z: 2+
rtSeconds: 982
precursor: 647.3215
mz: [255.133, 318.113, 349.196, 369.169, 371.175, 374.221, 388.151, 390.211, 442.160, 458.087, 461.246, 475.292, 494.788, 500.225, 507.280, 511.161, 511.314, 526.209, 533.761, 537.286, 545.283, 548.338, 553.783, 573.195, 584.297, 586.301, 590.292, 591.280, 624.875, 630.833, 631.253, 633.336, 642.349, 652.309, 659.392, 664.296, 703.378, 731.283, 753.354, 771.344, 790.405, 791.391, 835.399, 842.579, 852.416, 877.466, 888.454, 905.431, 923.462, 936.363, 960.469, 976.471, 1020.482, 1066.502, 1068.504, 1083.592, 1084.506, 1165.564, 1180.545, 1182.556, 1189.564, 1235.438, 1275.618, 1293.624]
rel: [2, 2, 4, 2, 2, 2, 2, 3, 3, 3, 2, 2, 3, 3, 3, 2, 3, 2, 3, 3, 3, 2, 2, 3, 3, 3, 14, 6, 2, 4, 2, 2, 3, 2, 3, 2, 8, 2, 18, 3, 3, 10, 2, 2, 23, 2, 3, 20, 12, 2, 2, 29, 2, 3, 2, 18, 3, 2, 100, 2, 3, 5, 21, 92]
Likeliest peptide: IPC(cam)AVTDYQAR [99%]
Modified residues: carbamidomethylation on C3 | Chemical formula: C55H88N16O18S | Mass error: +7.8 ppm | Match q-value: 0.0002 | Order not fixed by the main ion series: P2-C3, Q9-R11
Labelled peaks: 371.175 (b(3)+), 374.221 (y(3)+), 537.286 (y(4)+), 652.309 (y(5)+), 753.354 (y(6)+), 835.399 (y(7)-NH3+), 852.416 (y(7)+), 923.462 (y(8)+), 1180.545 (y(10)+), 1293.624 (p+)
Further peaks fit a co-eluting peptide: DAMADSLEAQSR, 2+, precursor 647.29. Ions: 318.113 (b(3)+), 390.211 (y(3)+), 461.246 (y(4)+), 590.292 (y(5)+), 703.378 (y(6)+), 790.405 (y(7)+), 905.431 (y(8)+), 976.471 (y(9)+)

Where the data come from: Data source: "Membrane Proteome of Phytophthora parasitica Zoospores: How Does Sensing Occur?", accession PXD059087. Material from Phytophthora nicotianae was analysed. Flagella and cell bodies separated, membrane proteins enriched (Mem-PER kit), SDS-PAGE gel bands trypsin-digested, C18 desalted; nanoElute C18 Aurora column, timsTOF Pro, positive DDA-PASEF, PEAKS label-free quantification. Experimental condition: material: zoospore flagella membrane fraction; time: zoospore stage; medium: V8 liquid medium, then 2% water agar for 7 days, zoospores released in water; extract: membrane-enriched (Mem-PER), SDS-PAGE gel band in-gel tryptic digest. The digestion used trypsin. Instrument = timsTOF Pro.